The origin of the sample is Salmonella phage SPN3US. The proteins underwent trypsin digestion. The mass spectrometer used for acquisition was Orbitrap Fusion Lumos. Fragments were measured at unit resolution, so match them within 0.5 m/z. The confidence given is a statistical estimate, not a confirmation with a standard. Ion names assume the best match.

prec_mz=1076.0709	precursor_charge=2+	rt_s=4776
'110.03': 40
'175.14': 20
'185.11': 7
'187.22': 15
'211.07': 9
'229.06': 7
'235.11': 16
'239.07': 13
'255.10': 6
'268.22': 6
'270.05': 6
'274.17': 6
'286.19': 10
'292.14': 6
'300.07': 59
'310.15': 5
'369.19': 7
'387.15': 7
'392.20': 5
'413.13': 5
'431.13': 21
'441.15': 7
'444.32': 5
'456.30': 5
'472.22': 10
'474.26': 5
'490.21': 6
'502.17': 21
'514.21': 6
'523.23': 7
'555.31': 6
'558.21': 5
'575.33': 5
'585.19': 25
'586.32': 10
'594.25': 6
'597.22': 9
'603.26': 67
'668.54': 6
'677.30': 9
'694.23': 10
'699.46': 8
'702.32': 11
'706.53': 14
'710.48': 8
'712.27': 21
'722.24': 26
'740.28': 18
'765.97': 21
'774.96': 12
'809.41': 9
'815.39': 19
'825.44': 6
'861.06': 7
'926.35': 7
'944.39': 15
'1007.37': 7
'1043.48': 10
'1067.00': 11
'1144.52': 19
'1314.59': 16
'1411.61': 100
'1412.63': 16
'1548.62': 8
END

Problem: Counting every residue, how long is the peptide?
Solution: The peptide is 20 residues long.

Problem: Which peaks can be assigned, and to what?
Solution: 1411.61: y13, 603.26: y5 or b6, 300.07: b3, 110.03: Imm-H, 722.24: b7-H2O, 585.19: b6-H2O, 502.17: b5, 712.27: a7, 431.13: b4, 765.97: y14-H2O^2 or b15-H2O^2, 175.14: y1, 1144.52: y10, 815.39: y7, 740.28: b7, 1412.63: y13 isotope, 1314.59: y12, 944.39: y8, 706.53: y13^2, 774.96: y14^2 or b15^2, 702.32: y6, 1067.00: p-H2O^2, 586.32: b6-H2O isotope, 1043.48: y9, 809.41: a8, 861.06: y16^2, 1007.37: b10, 825.44: y15^2, 413.13: b4-H2O, 575.33: a6, 474.26: a5

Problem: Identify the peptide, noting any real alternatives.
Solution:
- DALMATHPGLTVELVPMVTR - 0.99

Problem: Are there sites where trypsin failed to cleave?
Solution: Zero.

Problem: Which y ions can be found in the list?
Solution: y1, y6, y7, y8, y9, y10, y12, y13, y15 and y16.